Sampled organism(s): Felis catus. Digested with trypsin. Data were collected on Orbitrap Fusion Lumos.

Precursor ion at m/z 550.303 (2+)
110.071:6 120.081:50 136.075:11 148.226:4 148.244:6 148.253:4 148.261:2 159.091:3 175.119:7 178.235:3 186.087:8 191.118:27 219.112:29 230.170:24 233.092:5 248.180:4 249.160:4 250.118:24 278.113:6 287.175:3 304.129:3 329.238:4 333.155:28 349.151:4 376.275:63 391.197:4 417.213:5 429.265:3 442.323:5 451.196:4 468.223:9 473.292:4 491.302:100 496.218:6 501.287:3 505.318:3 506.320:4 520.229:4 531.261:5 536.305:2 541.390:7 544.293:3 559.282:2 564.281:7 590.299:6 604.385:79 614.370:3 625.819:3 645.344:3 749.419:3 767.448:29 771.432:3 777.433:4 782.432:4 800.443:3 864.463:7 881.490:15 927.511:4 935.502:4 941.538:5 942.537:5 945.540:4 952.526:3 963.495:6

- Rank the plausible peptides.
  FANYIDK[+229.1629] 99%

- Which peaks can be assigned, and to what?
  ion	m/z
y2	491.302
y3	604.385
y1	376.275
immonium F	120.081
b2	219.112
y4	767.448
b3	333.155
a2	191.118
int(NY-CO)	250.118
tag ion	230.170
y5	881.490
immonium Y	136.075
a4	468.223
int(AN)	186.087
y5-NH3	864.463
b4	496.218
int(NY)	278.113
y6-NH3	935.502
int(ANY)	349.151
y2-H2O	473.292
int(NYI)	391.197
y6	952.526

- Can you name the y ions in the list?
  y1, y2, y3, y4, y5 and y6.

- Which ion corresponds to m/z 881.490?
  You are looking at y5 at m/z 881.490, which corresponds to the last 5 residues (NYIDK), charge 1+.